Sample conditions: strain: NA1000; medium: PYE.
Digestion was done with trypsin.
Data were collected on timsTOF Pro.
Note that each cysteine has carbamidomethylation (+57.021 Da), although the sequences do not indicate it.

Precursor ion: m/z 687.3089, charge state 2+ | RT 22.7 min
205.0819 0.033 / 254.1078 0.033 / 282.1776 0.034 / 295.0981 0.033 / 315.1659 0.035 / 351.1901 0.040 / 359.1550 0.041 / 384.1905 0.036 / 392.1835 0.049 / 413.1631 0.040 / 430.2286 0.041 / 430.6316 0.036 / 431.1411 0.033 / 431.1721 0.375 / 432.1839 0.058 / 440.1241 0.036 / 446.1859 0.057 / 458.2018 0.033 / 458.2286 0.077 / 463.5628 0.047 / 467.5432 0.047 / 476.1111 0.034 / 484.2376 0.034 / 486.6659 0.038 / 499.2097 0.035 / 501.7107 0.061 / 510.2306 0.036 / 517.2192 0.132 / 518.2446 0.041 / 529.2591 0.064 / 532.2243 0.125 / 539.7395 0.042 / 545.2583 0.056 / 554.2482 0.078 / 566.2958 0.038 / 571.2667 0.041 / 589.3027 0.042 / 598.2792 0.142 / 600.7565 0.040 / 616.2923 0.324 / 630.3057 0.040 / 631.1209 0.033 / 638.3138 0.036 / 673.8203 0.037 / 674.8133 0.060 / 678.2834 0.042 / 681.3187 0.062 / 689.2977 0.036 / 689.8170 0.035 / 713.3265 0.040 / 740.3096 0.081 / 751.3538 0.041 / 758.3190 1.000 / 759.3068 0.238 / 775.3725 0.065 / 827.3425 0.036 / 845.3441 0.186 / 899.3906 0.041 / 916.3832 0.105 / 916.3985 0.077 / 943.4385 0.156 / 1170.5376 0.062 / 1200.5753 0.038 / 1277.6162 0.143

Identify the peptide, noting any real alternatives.
  GVSDVASPETPEGE	99%

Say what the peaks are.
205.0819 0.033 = y2 / 254.1078 0.033 = unknown / 282.1776 0.034 = unknown / 295.0981 0.033 = unknown / 315.1659 0.035 = unknown / 351.1901 0.040 = unknown / 359.1550 0.041 = b4 / 384.1905 0.036 = unknown / 392.1835 0.049 = unknown / 413.1631 0.040 = y4-H2O / 430.2286 0.041 = a5 / 430.6316 0.036 = unknown / 431.1411 0.033 = unknown / 431.1721 0.375 = y4 / 432.1839 0.058 = unknown / 440.1241 0.036 = unknown / 446.1859 0.057 = unknown / 458.2018 0.033 = unknown / 458.2286 0.077 = b5 / 463.5628 0.047 = unknown / 467.5432 0.047 = unknown / 476.1111 0.034 = unknown / 484.2376 0.034 = unknown / 486.6659 0.038 = unknown / 499.2097 0.035 = unknown / 501.7107 0.061 = unknown / 510.2306 0.036 = unknown / 517.2192 0.132 = unknown / 518.2446 0.041 = unknown / 529.2591 0.064 = b6 / 532.2243 0.125 = y5 / 539.7395 0.042 = unknown / 545.2583 0.056 = unknown / 554.2482 0.078 = internal-PETPE / 566.2958 0.038 = unknown / 571.2667 0.041 = unknown / 589.3027 0.042 = unknown / 598.2792 0.142 = b7-H2O / 600.7565 0.040 = unknown / 616.2923 0.324 = b7 / 630.3057 0.040 = unknown / 631.1209 0.033 = unknown / 638.3138 0.036 = unknown / 673.8203 0.037 = unknown / 674.8133 0.060 = unknown / 678.2834 0.042 = unknown / 681.3187 0.062 = unknown / 689.2977 0.036 = unknown / 689.8170 0.035 = unknown / 713.3265 0.040 = unknown / 740.3096 0.081 = y7-H2O / 751.3538 0.041 = unknown / 758.3190 1.000 = y7 / 759.3068 0.238 = unknown / 775.3725 0.065 = unknown / 827.3425 0.036 = y8-H2O / 845.3441 0.186 = y8 / 899.3906 0.041 = unknown / 916.3832 0.105 = y9 / 916.3985 0.077 = unknown / 943.4385 0.156 = b10 / 1170.5376 0.062 = unknown / 1200.5753 0.038 = unknown / 1277.6162 0.143 = unknown

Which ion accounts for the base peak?
The ion y7 gives the peak at m/z 758.3190; it corresponds to the last 7 residues (PETPEGE), charge 1+.